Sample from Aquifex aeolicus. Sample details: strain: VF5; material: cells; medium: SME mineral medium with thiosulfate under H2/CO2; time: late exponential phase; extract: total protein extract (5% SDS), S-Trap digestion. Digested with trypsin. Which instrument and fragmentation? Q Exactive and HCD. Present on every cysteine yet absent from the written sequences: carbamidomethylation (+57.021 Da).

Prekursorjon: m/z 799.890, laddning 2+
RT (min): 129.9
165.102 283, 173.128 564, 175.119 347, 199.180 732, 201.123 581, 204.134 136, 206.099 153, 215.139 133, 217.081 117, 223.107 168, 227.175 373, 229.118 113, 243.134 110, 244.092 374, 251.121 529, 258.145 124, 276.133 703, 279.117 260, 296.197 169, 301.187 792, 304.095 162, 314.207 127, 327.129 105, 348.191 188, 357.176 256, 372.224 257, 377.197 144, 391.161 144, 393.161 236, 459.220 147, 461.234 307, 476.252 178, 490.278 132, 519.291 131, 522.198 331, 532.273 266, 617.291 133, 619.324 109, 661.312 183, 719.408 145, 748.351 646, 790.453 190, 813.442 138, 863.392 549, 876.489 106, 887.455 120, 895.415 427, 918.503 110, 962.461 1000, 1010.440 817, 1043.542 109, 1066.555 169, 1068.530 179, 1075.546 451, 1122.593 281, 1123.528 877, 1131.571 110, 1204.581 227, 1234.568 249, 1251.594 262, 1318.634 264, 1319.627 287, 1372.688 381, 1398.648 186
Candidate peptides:
#1 SLFQLDFSEAGQEK | 0.99
Modifications: none; Formula: C71H107N17O25; Calculated mass: 1597.7624 Da; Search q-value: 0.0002; Species: Aquifex aeolicus; Observed mass: 1597.765 Da; Order not shown by the fragments: S1-L2, G11-K14
Matched peaks: [(173.128, "a2"), (201.123, "b2"), (258.145, "y2-H2O"), (348.191, "b3"), (357.176, "int. QLD"), (459.220, "b4-NH3"), (461.234, "y4"), (476.252, "b4"), (532.273, "y5"), (617.291, "y11-H2O++"), (661.312, "y6"), (748.351, "y7"), (895.415, "y8"), (1010.440, "y9"), (1123.528, "y10"), (1234.568, "y11-NH3"), (1251.594, "y11"), (1398.648, "y12")]